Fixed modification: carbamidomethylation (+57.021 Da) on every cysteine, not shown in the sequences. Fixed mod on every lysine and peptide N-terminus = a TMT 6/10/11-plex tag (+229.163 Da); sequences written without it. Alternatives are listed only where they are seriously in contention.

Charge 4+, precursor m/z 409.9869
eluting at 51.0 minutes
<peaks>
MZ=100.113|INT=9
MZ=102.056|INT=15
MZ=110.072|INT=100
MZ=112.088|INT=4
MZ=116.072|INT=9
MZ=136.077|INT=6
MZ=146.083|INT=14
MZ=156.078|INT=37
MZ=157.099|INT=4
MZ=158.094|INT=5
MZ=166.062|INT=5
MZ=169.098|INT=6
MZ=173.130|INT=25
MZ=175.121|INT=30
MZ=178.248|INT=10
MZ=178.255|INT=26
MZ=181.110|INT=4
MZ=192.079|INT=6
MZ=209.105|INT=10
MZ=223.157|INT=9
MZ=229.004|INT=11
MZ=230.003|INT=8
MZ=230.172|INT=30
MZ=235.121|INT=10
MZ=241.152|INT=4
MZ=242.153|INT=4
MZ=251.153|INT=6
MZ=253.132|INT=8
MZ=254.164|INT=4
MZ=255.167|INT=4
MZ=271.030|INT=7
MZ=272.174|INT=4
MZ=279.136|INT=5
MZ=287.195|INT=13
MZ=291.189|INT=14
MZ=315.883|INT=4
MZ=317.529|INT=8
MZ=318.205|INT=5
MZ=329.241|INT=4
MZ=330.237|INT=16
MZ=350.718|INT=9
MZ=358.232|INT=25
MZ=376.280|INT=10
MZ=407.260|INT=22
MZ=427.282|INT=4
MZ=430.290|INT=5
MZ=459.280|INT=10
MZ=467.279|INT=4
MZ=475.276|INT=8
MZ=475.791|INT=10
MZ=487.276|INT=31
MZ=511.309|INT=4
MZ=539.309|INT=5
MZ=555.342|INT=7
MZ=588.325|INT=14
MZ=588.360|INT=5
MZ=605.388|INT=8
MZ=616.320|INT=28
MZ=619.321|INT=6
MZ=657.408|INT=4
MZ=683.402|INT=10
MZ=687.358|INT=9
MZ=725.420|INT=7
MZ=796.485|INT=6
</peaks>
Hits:
1. GAEEAHLQQIRR: 0.99
Modifications: only the fixed ones | Formula: C66[13C]4H118N23[15N]O21 | Monoisotopic mass: 1635.9008 Da | Error: +10.8 ppm | Matched intensity: 59% | Bond coverage: 8 of 11 | Protein: YlqD protein (Dhaf_0715, B8FVZ3) | Position in protein: 57-68 | Species: Desulfitobacterium hafniense | Stretches of unproven order: Q8-R11
Labelled peaks: 175.121 [y1 +R]; 350.718 [y5++]; 407.260 [y6++ +L]; 475.791 [y7++ +H]; 317.529 [y7+++]; 511.309 [y8++ +A]; 287.195 [b1 +G]; 358.232 [b2 +A]; 487.276 [b3 +E]; 616.320 [b4 +E]; 687.358 [b5 +A]; 158.094 [y1-NH3]; 427.282 [y3-NH3]; 555.342 [y4-NH3]; 683.402 [y5-NH3]; 796.485 [y6-NH3]; 467.279 [y7-NH3++]; 330.237 [a2]; 459.280 [a3]; 588.325 [a4]; 181.110 [int AH-CO]; 209.105 [int AH]; 223.157 [int HL-CO]; 242.153 [int LQ]; 251.153 [int HL]; 102.056 [immonium E]; 110.072 [immonium H]; 112.088 [immonium R-NH3]; 230.172 [tag ion]

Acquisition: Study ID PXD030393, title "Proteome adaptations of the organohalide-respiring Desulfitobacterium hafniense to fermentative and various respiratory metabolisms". The sample under study is from Desulfitobacterium hafniense DCB-2. The proteins were cleaved with trypsin. Mass spectrometer Orbitrap Fusion Lumos, fragmentation HCD.